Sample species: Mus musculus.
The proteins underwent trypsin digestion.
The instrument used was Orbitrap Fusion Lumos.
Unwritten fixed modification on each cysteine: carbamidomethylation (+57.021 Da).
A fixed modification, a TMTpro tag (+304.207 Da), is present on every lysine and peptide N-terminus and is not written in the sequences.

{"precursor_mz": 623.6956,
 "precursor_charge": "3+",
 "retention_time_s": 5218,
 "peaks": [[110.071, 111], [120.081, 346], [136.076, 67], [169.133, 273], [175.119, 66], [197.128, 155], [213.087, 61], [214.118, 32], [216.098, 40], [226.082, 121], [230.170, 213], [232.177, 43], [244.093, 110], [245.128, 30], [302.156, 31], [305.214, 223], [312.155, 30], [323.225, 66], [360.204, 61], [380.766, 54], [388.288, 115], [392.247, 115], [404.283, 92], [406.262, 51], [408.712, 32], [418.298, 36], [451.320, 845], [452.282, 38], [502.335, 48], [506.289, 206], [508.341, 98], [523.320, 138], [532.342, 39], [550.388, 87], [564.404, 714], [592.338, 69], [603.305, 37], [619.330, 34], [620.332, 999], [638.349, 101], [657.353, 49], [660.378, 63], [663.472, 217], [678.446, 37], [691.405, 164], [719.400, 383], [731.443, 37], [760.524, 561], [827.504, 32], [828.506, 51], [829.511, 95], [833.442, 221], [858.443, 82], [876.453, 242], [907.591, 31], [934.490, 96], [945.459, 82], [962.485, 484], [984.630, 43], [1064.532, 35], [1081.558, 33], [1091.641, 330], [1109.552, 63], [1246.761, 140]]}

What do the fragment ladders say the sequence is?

The uncharged mass of the precursor at m/z 623.6956 (3+) is 1868.065 Da.

Series: y; read from: C-terminus; start: water plus a proton (19.018):
y1 451.320: +432.302 = K(+304.21)
y2 564.404: +113.084 = L/I
y3 663.472: +99.068 = V
y4 760.524: +97.052 = P
y5 907.591: +147.067 = F
Taking the last y ion from MH+ leaves 961.48 = an open gap

Here is the b series, read from the N-terminus and starting from a proton (1.007):
b1 392.247: +391.240 = S with the terminal +304.21
b2 506.289: +114.042 = N
b3 620.332: +114.043 = N
b4 719.400: +99.068 = V
b5 833.442: +114.042 = N
b6 962.485: +129.043 = E
b7 1109.552: +147.067 = F

Matched peptide: SNNVNEFPVLK. Calculated mass: 1868.065 Da. Caveat: nothing in these steps tells L from I.

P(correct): 0.99
Assignments: 120.081: imm. F; 169.133: int(PV-28); 197.128: int(PV); 214.118: int(NV); 216.098: int(NE-28); 226.082: int(NE-18); 244.093: int(NE); 245.128: int(FP); 305.214: cleaved tag; 380.766: y(4)^2; 392.247: b(1); 451.320: y(1); 506.289: b(2); 564.404: y(2); 592.338: a(3); 603.305: b(3)-17; 620.332: b(3); 663.472: y(3); 691.405: a(4); 719.400: b(4); 760.524: y(4); 833.442: b(5); 907.591: y(5); 934.490: a(6); 945.459: b(6)-17; 962.485: b(6); 1081.558: a(7); 1109.552: b(7)